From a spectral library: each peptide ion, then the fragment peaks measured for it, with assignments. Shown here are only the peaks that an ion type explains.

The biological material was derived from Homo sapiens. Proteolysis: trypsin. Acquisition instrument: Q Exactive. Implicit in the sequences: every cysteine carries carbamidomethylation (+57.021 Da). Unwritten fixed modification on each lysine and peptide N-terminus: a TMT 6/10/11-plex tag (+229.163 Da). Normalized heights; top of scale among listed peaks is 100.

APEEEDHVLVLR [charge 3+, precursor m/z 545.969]
  110.071 100% = Imm-H
  112.086 3% = Imm-R-NH3
  158.092 12% = y(1)-NH3
  175.119 45% = y(1)
  185.164 13% = int VL-CO
  199.107 8% = int PE-CO
  209.139 8% = int HV-CO
  213.159 18% = int VL
  225.098 6% = int DH-CO
  227.102 7% = int PE
  230.170 58% = tag ion
  237.134 5% = int HV
  241.082 7% = int EE-H2O
  253.093 10% = int DH
  259.092 3% = int EE
  271.176 15% = y(2)-NH3
  273.212 30% = a(1)
  288.202 9% = y(2)
  301.207 39% = b(1)
  312.227 3% = int VLV
  350.218 3% = int HVL
  352.161 3% = int DHV
  356.145 3% = int PEE
  370.244 4% = y(3)-NH3
  387.271 10% = y(3)
  483.329 2% = y(4)-NH3
  499.307 7% = a(3)
  500.354 34% = y(4)
  510.234 3% = b(7)-H2O++
  519.240 9% = b(7)++
  527.302 19% = b(3)
  599.423 27% = y(5)
  600.216 3% = int PEEED
  628.351 7% = a(4)
  656.344 14% = b(4)
  736.481 9% = y(6)
  757.391 3% = a(5)
  785.385 6% = b(5)
  851.512 3% = y(7)
  882.403 2% = b(6)-H2O
  900.412 31% = b(6)
ID confidence: confident, 99%

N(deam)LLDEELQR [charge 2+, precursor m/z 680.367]
  112.086 7% = Imm-R-NH3
  158.092 7% = y(1)-NH3
  175.119 48% = y(1)
  201.123 4% = int LD-CO
  215.139 4% = int EL-CO
  217.081 7% = int DE-CO
  225.123 4% = int EL-H2O
  227.065 6% = int DE-H2O
  229.118 6% = int LD
  230.170 48% = tag ion
  231.097 3% = int EE-CO
  241.081 5% = int EE-H2O
  242.149 5% = int LQ
  243.134 5% = int EL
  245.077 10% = int DE
  259.092 8% = int EE
  286.150 13% = y(2)-NH3
  303.177 8% = y(2)
  342.203 5% = int LLD
  345.197 100% = b(1)
  374.119 6% = int DEE
  399.235 5% = y(3)-NH3
  416.261 17% = y(3)
  458.279 15% = b(2)
  487.203 7% = int LDEE
  543.368 3% = a(3)
  545.304 11% = y(4)
  571.366 11% = b(3)
  656.337 7% = y(5)-H2O
  674.345 46% = y(5)
  686.390 24% = b(4)
  772.347 4% = y(6)-NH3
  787.441 6% = a(5)
  789.373 6% = y(6)
  815.432 21% = b(5)
  902.457 8% = y(7)
  916.481 9% = a(6)
  944.477 20% = b(6)
  998.509 3% = y(8)-NH3
  1015.539 40% = y(8)
ID confidence: confident, 99%

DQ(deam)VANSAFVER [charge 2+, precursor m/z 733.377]
  112.086 10% = Imm-R-NH3
  120.081 55% = Imm-F
  157.108 4% = y(1)-H2O
  158.092 16% = y(1)-NH3
  159.076 3% = int SA
  175.119 100% = y(1)
  184.071 4% = int NS-H2O
  186.087 5% = int AN
  201.123 7% = int Q(deam)V-CO
  202.081 5% = int NS
  219.112 3% = int AF
  219.149 6% = int FV-CO
  229.118 10% = int Q(deam)V
  230.170 60% = tag ion
  247.143 4% = int FV
  255.108 7% = int ANS-H2O
  273.118 11% = int ANS
  287.134 10% = y(2)-NH3
  304.161 7% = y(2)
  306.144 5% = int SAF
  345.197 44% = b(1)
  386.203 5% = y(3)-NH3
  403.229 4% = y(3)
  420.187 6% = int NSAF
  446.244 28% = a(2)
  474.238 57% = b(2)
  533.271 8% = y(4)-NH3
  545.310 14% = a(3)
  550.298 4% = y(4)
  573.307 41% = b(3)
  621.337 9% = y(5)
  644.344 40% = b(4)
  708.366 9% = y(6)
  730.392 5% = a(5)
  758.385 34% = b(5)
  805.384 6% = y(7)-NH3
  817.423 8% = a(6)
  822.409 7% = y(7)
  827.408 23% = b(6)-H2O
  845.419 37% = b(6)
  888.462 9% = a(7)
  893.444 19% = y(8)
  898.450 12% = b(7)-H2O
  916.455 43% = b(7)
  992.514 21% = y(9)
  1035.532 8% = a(8)
  1063.519 17% = b(8)
  1103.546 5% = y(10)-H2O
  1104.532 4% = y(10)-NH3
  1121.557 35% = y(10)
ID confidence: confident, 99%

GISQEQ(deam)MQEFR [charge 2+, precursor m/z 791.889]
  112.087 16% = Imm-R-NH3
  120.080 37% = Imm-F
  158.092 40% = y(1)-NH3
  175.118 99% = y(1)
  216.097 12% = int SQ
  230.112 6% = int QE-CO
  230.169 100% = tag ion
  241.081 17% = int EQ(deam)-H2O
  258.107 13% = int QE
  259.091 6% = int EQ(deam)
  259.196 14% = a(1)
  260.105 13% = int MQ
  287.190 49% = b(1)
  305.160 20% = y(2)-NH3
  322.186 70% = y(2)
  345.139 10% = int SQE
  372.279 39% = a(2)
  389.148 9% = int Q(deam)MQ
  400.274 36% = b(2)
  451.228 5% = y(3)
  469.296 6% = b(3)-H2O
  474.182 8% = int SQEQ(deam)
  487.306 26% = b(3)
  579.287 6% = y(4)
  587.369 12% = a(4)
  597.352 5% = b(4)-H2O
  615.364 29% = b(4)
  710.327 25% = y(5)
  716.411 15% = a(5)
  744.403 50% = b(5)
  839.367 20% = y(6)
  845.452 16% = a(6)
  873.447 76% = b(6)
  968.408 9% = y(7)
  976.493 8% = a(7)
  1004.489 23% = b(7)
  1096.463 6% = y(8)
  1104.546 5% = a(8)
  1132.543 12% = b(8)
  1183.501 23% = y(9)
  1261.594 9% = b(9)
  1296.591 7% = y(10)
ID confidence: confident, 99%